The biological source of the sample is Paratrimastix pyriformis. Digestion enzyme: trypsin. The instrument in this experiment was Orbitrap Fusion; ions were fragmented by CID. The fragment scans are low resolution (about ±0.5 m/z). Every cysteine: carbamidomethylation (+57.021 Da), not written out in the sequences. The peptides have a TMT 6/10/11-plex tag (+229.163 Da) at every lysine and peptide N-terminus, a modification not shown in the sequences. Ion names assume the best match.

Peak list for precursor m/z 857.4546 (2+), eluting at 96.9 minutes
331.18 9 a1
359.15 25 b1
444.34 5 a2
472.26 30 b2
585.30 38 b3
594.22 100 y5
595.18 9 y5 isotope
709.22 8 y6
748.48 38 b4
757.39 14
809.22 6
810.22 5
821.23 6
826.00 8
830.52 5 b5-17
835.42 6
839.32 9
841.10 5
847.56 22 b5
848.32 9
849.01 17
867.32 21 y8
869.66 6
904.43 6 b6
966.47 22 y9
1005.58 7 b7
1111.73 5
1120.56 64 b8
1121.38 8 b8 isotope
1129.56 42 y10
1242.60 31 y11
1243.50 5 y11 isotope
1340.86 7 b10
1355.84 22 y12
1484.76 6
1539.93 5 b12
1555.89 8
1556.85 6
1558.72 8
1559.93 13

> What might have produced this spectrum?
EIIYVGTDGYAQR, 99%

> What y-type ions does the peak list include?
y5, y6, y8, y9, y10, y11 and y12.

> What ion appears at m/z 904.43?
m/z: 904.43 | Ion: b6 | Description: the first 6 residues (EIIYVG), charge 1+

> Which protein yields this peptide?
Transcription factor Dp-1 (PAPYR_3853, A0ABQ8ULR6), residues 203 to 215.